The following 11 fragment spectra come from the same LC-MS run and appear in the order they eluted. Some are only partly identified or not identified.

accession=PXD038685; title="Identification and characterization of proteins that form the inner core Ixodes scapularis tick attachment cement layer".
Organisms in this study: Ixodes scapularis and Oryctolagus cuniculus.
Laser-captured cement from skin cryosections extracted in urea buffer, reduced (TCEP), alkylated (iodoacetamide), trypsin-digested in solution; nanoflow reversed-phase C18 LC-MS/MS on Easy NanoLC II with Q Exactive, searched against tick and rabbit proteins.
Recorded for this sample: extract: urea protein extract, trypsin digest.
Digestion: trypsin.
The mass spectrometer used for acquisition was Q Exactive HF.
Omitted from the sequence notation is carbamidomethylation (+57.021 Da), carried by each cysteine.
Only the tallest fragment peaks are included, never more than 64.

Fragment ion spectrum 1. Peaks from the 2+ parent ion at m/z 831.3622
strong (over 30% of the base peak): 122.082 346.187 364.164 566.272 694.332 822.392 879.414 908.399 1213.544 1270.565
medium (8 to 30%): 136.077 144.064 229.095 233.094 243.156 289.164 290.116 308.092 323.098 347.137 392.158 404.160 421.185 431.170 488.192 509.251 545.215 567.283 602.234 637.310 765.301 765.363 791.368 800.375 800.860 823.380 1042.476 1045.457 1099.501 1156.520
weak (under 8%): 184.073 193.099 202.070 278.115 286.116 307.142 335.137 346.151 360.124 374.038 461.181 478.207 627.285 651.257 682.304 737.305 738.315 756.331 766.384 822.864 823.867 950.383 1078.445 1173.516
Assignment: GYGGGGYGGGGYGGAGAGGGR
Confidence: more likely than not, 70%
Alternative assignments: GYGGGGGYGGGYGGAGAGGGR [less likely, 20%]
Fragment annotation, assuming the first: 879.414: y11 | 1270.565: y16 | 364.164: a5 | 346.187: y4 | 822.392: y10 | 1213.544: y15 | 136.077: imm(Y) | 229.095: int GGGG | 431.170: b6-H2O | 765.301: b10-H2O | 392.158: b5 | 289.164: y3 | 307.142: a4 | 193.099: a2 | 335.137: b4 | 651.257: b8-H2O | 278.115: b3

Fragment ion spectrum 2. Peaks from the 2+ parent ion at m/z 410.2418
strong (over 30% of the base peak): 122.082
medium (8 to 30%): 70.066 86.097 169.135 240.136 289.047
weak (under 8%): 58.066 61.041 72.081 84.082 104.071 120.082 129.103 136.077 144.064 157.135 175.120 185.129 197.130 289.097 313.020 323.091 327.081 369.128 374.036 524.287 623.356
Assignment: PVVSYVR
Confidence: about even, 45%
Fragment annotation: 70.066: imm(P) | 169.135: a2 | 197.130: b2 | 72.081: imm(V) | 623.356: y5 | 175.120: y1 | 524.287: y4 | 136.077: imm(Y)

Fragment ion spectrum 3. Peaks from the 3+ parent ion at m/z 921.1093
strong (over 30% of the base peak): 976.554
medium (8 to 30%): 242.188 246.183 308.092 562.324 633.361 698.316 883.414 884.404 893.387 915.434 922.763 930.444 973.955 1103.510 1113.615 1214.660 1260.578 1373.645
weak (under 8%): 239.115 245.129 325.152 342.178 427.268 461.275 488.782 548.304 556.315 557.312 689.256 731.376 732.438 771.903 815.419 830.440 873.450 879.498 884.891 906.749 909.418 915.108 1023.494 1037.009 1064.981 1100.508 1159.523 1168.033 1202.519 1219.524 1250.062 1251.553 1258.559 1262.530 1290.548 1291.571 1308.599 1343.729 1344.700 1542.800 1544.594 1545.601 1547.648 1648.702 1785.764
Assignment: IKGQECVDCEAQETHPFVATSQVK
Confidence: more likely than not, 75%
Fragment annotation: 976.554: y9 | 1260.578: y22^2+ | 633.361: y6 | 1113.615: y10 | 915.434: p-NH3^3+ | 893.387: b15^2+ | 930.444: b8 | 242.188: b2 | 1103.510: y19^2+ | 883.414: y23^3+ | 973.955: y17^2+ | 1214.660: y11 | 562.324: y5 | 246.183: y2 | 732.438: y7 | 461.275: y4 | 815.419: b7 | 915.108: p-H2O^3+ | 1258.559: b22^2+ | 771.903: y14^2+ | 1064.981: b18^2+ | 1168.033: y20^2+ | 557.312: y10^2+ | 1343.729: y12 | 488.782: y9^2+ | 1547.648: b13 | 879.498: y8 | 1290.548: b11 | 548.304: y10-H2O^2+ | 1023.494: y18^2+ | 1159.523: y20-NH3^2+ | 1648.702: b14 | 556.315: b5 | 239.115: int TH | 1219.524: b10 | 1542.800: y14 | 1785.764: b15 | 245.129: int PF | 1251.553: y22-H2O^2+ | 1100.508: b19^2+ | 1250.062: b22-NH3^2+ | 427.268: b4

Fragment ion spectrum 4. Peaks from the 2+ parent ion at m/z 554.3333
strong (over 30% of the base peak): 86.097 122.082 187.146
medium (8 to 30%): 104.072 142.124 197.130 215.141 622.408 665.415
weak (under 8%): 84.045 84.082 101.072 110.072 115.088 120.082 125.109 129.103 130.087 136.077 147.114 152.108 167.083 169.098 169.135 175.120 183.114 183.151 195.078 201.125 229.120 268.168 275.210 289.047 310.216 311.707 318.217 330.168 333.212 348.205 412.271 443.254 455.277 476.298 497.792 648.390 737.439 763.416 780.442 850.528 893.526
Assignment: ITLDPIHK[Carbamyl]K
Confidence: highly likely, 85%
Fragment annotation: 86.097: imm(L/I) | 187.146: a2 | 215.141: b2 | 197.130: b2-H2O | 665.415: y5 | 84.082: imm(K-NH3) | 129.103: y1-H2O | 330.168: int TLD | 147.114: y1 | 110.072: imm(H) | 333.212: y5^2+ | 648.390: y5-NH3 | 229.120: int LD | 455.277: y3 | 310.216: b3-H2O | 780.442: y6 | 130.087: y1-NH3 | 201.125: int LD-CO | 443.254: b4 | 348.205: int PIH | 893.526: y7 | 763.416: y6-NH3 | 318.217: y2 | 497.792: y8^2+

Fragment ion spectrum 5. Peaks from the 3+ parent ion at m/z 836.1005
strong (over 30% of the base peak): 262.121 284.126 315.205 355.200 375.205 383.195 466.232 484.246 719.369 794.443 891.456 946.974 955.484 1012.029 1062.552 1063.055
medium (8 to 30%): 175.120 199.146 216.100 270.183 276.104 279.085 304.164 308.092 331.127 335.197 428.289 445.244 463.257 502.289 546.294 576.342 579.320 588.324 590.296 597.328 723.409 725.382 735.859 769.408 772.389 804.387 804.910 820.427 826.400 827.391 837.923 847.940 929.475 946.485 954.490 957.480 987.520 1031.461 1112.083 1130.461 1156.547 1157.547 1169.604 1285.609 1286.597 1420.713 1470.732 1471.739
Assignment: PADVTIQSSAVPGPEAAVANEGNRR
Confidence: highly likely, 90%
Fragment annotation: 284.126: b3 | 891.456: y18^2+ | 955.484: y19^2+ | 1063.055: y21^2+ M+1 | 946.974: y19-NH3^2+ | 719.369: y14^2+ | 355.200: a4 | 1012.029: y20^2+ | 466.232: b5-H2O | 383.195: b4 | 1062.552: y21^2+ | 484.246: b5 | 847.940: y17^2+ | 175.120: y1 | 579.320: b6-H2O | 216.100: int QS | 946.485: y19-H2O^2+ | 725.382: b7 | 1420.713: y14-NH3 | 1112.083: y22^2+ | 502.289: y4 | 1169.604: y23^2+ | 597.328: b6

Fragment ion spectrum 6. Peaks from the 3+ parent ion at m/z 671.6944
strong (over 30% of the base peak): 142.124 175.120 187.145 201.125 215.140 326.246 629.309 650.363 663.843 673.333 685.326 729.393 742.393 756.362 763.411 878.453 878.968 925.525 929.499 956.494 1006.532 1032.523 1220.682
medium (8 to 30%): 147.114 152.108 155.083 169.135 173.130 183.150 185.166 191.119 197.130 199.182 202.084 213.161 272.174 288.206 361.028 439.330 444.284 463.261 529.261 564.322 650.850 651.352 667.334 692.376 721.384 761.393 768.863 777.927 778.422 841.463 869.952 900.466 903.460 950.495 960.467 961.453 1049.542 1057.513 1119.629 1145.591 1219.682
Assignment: no peptide assigned

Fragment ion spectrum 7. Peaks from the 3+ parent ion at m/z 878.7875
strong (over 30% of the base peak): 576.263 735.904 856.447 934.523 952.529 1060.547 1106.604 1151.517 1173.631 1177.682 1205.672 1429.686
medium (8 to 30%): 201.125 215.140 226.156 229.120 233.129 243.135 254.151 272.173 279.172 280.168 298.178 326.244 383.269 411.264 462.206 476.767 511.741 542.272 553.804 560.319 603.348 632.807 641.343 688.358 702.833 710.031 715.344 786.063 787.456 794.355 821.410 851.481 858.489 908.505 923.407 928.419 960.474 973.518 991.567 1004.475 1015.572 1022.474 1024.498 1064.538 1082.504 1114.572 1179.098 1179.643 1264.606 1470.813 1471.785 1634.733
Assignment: VDGNRVPLTPGVPYSHTAHEVELF
Confidence: highly likely, 90%
Fragment annotation: 952.529: b9 | 1205.672: b12 | 1106.604: b11 | 1429.686: y12 | 1177.682: a12 | 934.523: b9-H2O | 641.343: b6 | 553.804: b11^2+ | 851.481: b8 | 542.272: b5 | 254.151: int PGV | 279.172: y2 | 1064.538: b20^2+ | 715.344: y12^2+ | 476.767: b9^2+ | 411.264: int VPLT

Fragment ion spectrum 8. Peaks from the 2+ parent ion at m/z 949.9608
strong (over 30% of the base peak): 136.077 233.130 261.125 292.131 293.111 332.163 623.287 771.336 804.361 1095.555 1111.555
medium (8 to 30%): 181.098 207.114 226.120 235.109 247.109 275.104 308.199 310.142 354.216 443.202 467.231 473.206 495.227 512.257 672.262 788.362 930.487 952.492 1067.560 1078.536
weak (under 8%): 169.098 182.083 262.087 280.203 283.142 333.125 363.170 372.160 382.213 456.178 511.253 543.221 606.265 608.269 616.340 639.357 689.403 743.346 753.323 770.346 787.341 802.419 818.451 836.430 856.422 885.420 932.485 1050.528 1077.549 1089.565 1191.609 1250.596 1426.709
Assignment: GPAGVENYPPIPYAYQY
Confidence: almost certain, 99%
Fragment annotation: 292.131: y2-H2O | 332.163: int PYA | 1095.555: b11 | 804.361: y6 | 136.077: imm(Y) | 261.125: int YP | 771.336: b8-NH3 | 233.130: int YP-CO | 623.287: int PYAYQ | 1111.555: y9 | 495.227: int PYAY | 1078.536: b11-NH3 | 788.362: b8 | 310.142: y2 | 1067.560: a11 | 207.114: int YA-CO | 235.109: int YA | 308.199: int PPI | 226.120: b3 | 354.216: a5 | 473.206: y3 | 456.178: y3-NH3 | 1426.709: b14 | 770.346: b8-H2O | 608.269: b7-NH3 | 182.083: y1 | 1077.549: b11-H2O | 787.341: y6-NH3 | 382.213: b5 | 639.357: int PPIPYA | 363.170: int AYQ | 511.253: b6 | 169.098: int PA | 283.142: b4 | 885.420: b9

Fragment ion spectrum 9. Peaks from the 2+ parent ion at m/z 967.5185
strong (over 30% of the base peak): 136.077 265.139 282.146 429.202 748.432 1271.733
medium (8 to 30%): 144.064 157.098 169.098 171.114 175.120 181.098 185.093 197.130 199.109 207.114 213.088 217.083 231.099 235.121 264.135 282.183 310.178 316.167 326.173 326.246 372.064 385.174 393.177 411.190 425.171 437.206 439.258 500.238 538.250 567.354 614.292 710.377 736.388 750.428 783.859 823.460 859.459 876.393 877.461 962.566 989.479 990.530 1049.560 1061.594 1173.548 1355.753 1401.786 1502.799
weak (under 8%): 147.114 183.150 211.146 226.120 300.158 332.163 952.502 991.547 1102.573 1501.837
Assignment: YAPTTEPLAIEPDLLKY
Confidence: highly likely, 90%
Fragment annotation: 1271.733: y11 | 748.432: y6 | 136.077: imm(Y) | 429.202: int PTTE | 282.146: int PTT-H2O | 310.178: y2 | 439.258: int PDLL | 326.173: int PDL | 1061.594: y9 | 207.114: a2 | 859.459: y7-H2O | 282.183: int PLA | 567.354: int PDLLK | 300.158: int PTT | 1501.837: y13 | 332.163: b3

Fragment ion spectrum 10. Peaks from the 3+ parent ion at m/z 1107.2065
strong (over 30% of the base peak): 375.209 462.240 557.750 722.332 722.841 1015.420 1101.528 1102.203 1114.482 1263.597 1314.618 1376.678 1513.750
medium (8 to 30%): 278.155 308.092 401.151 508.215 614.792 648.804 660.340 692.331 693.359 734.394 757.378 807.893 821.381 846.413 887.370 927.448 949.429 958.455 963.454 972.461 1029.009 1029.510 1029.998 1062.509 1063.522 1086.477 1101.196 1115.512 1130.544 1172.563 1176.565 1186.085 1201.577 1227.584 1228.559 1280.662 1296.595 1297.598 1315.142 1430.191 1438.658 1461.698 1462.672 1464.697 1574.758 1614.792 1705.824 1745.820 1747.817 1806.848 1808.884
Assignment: M[Oxidation]VGD[Dehydrated]EQTQQVLSFIMTHLSNLQETESPMK
Confidence: more likely than not, 80%
Fragment annotation: 1263.597: y11 | 375.209: y3 | 1376.678: y12 | 462.240: y4 | 1513.750: y13 | 1114.482: b10 | 1015.420: b9 | 1101.528: p-NH3^3+ | 1314.618: b12 | 1297.598: b12-NH3 | 401.151: b4 | 1614.792: y14 | 949.429: y8 | 1176.565: y10 | 1745.820: y15 | 887.370: b8 | 1574.758: b14 | 1806.848: b16 | 692.331: y6 | 1063.522: b19-H2O^2+ | 757.378: y13^2+ | 1705.824: b15 | 1062.509: y9 | 821.381: y7 | 1296.595: b12-H2O | 1461.698: b13 | 1029.009: b18^2+ | 1227.584: b11 | 972.461: b17^2+ | 278.155: y2 | 1101.196: p-H2O^3+ | 807.893: y14^2+ | 1186.085: b21^2+ | 963.454: b17-H2O^2+ | 1464.697: b26-NH3^2+

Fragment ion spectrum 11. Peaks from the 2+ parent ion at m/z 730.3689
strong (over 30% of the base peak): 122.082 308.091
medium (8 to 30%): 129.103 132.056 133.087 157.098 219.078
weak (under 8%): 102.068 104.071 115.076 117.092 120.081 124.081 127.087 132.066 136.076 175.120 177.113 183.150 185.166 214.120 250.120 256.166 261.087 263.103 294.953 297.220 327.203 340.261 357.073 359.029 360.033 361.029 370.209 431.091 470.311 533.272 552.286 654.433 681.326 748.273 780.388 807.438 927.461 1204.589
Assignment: [Carbamyl]-LVNYFVEEFTR
Confidence: about even, 40%
Fragment annotation: 129.103: a1 | 157.098: b1 | 927.461: y7 | 780.388: y6 | 370.209: b3 | 256.166: b2 | 175.120: y1 | 136.076: imm(Y) | 681.326: y5 | 533.272: b4 | 552.286: y4 | 120.081: imm(F)